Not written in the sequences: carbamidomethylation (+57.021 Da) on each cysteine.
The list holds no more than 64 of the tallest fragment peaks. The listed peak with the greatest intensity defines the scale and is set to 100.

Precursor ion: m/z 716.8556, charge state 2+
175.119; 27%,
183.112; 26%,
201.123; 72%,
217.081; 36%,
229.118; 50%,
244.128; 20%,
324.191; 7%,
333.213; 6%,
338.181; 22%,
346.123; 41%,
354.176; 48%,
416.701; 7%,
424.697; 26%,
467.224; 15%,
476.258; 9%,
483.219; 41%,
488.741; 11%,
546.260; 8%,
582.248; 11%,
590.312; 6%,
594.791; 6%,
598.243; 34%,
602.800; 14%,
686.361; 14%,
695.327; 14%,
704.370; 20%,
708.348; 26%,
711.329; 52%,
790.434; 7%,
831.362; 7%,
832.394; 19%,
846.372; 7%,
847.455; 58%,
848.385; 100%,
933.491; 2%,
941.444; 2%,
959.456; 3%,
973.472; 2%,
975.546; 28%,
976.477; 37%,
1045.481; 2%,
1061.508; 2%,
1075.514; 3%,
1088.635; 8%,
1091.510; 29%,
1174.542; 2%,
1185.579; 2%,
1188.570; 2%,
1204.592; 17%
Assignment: no confident match

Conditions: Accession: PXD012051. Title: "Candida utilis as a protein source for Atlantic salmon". The sample was sourced from Salmo salar. Sample conditions: material: blood plasma. Protease: trypsin. Instrument for these spectra: Q Exactive.